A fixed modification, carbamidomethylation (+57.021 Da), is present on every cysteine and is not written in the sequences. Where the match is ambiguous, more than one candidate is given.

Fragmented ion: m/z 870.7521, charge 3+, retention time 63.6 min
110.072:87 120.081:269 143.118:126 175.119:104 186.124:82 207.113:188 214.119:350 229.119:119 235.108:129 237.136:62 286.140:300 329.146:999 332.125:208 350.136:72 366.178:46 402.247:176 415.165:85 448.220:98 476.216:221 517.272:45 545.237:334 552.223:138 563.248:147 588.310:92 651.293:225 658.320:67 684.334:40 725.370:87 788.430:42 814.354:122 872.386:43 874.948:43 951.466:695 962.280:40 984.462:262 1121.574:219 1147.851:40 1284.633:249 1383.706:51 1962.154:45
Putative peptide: (carb)-GLDFSLPGMEHVYGIPEHADNLR [0.99]
Modifications: carbamylation on the N-terminus; Elemental formula: C115H172N32O36S; Precursor error: +0.5 ppm; Backbone bonds with an ion: 13 of 22; Observed mass: 2609.234 Da; Order not fixed by the main ion series: G1-L2, L6-H11, G14-I15, P16-E17, N21-L22
Labelled peaks: 110.072 imm(H) | 120.081 imm(F) | 175.119 y1 | 186.124 a2 | 207.113 internal FS-CO | 214.119 b2 | 229.119 internal LD | 235.108 internal FS | 237.136 internal HV | 329.146 b3 | 332.125 internal DFS-H2O | 350.136 internal DFS | 366.178 internal EHV | 402.247 y3 | 415.165 internal PGME | 448.220 a4 | 476.216 b4 | 517.272 y4 | 545.237 b5-H2O | 552.223 internal PGMEH | 563.248 b5 | 588.310 y5 | 651.293 internal PGMEHV | 658.320 b6-H2O | 725.370 y6 | 951.466 y8 | 1121.574 y10 | 1284.633 y11 | 1383.706 y12

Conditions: The sample under study is from Homo sapiens. Recorded for this sample: clinical group: histologically normal; time: adult; material: monocytes; extract: basic reversed-phase peptide fractionation; method: basic reversed-phase fractionation, LTQ Orbitrap Velos; fraction: 19. Fragmented by HCD.